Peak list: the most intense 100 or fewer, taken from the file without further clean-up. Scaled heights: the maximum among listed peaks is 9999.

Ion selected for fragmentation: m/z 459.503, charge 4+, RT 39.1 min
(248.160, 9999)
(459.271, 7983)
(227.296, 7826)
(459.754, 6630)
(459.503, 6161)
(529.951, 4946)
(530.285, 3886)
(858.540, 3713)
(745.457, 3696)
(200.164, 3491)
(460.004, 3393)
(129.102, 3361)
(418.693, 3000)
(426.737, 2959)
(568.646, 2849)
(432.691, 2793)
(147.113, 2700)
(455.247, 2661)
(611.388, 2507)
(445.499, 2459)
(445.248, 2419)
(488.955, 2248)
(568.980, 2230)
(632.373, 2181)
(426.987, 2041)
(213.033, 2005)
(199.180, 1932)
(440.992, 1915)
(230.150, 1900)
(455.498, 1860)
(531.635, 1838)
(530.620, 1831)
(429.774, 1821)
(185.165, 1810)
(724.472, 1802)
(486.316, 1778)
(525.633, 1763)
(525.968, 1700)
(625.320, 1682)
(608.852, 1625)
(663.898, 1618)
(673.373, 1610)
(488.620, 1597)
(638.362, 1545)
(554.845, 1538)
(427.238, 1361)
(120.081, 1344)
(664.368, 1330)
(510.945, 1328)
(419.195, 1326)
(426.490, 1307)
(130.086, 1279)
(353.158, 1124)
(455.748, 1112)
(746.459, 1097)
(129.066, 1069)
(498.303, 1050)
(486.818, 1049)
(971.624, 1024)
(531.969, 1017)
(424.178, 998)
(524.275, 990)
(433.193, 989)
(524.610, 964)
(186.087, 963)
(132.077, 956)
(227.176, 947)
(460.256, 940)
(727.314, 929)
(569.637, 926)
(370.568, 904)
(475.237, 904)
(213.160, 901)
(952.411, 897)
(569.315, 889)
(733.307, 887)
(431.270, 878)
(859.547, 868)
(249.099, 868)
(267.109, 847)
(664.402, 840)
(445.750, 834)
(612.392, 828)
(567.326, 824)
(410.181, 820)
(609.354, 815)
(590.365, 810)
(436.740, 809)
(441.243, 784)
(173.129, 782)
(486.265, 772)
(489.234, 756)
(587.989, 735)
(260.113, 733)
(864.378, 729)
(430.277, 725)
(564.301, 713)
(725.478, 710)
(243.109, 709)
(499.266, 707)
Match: GGQEHFAHLLILRDTK (near certain, 99%)
PTMs: none; Calculated mass: 1833.9850 Da; Intensity explained: 53%; Cleavages seen: 12 of 15; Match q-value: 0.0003; Protein's organism: Homo sapiens; Order taken from the database: G2-Q3, L12-D14
Ion assignments: 248.160 -> y(2), 459.754 -> prec++++ isotope, 459.503 -> prec++++, 529.951 -> b(14)+++, 530.285 -> b(14)+++ isotope, 858.540 -> y(7), 745.457 -> y(6), 460.004 -> prec++++ 2nd isotope, 129.102 -> y(1)-H2O, 432.691 -> b(8)++, 147.113 -> y(1), 455.247 -> prec-NH3++++, 445.499 -> y(15)++++ isotope, 445.248 -> y(15)++++, 488.955 -> y(12)+++ isotope, 632.373 -> y(5), 230.150 -> y(2)-H2O, 455.498 -> prec-NH3++++ isotope, 531.635 -> y(13)+++, 530.620 -> b(14)+++ 2nd isotope, 429.774 -> y(7)++, 486.316 -> y(8)++, 663.898 -> y(11)++, 488.620 -> y(12)+++, 554.845 -> y(9)++, 120.081 -> F immonium, 130.086 -> y(1)-NH3, 455.748 -> prec-NH3++++ 2nd isotope, 746.459 -> y(6) isotope, 498.303 -> int(ILRD), 486.818 -> y(8)++ isotope, 971.624 -> y(8), 531.969 -> y(13)+++ isotope, 424.178 -> b(8)-NH3++, 433.193 -> b(8)++ isotope, 460.256 -> prec++++ 3rd isotope, 727.314 -> b(7), 859.547 -> y(7) isotope, 664.402 -> y(11)++ isotope, 445.750 -> y(15)++++ 2nd isotope, 590.365 -> y(10)++, 486.265 -> int(LRDT), 489.234 -> b(9)++, 864.378 -> b(8), 430.277 -> y(7)++ isotope, 243.109 -> b(3)

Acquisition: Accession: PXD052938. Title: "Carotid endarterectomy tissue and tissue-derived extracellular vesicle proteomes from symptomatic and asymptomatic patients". Biological source: Homo sapiens. Carotid endarterectomy specimens from symptomatic and asymptomatic patients were dissected into the maximally diseased plaque zone and adjacent marginal zones. Extracellular vesicles were isolated from each region and profiled by label-free proteomics alongside a subset of intact tissues. The aim is to see how the plaque vesicle proteome differs by symptom status and tissue region. Digestion enzyme: trypsin. For these measurements the instrument was Orbitrap Exploris 480 and fragmentation was done by HCD.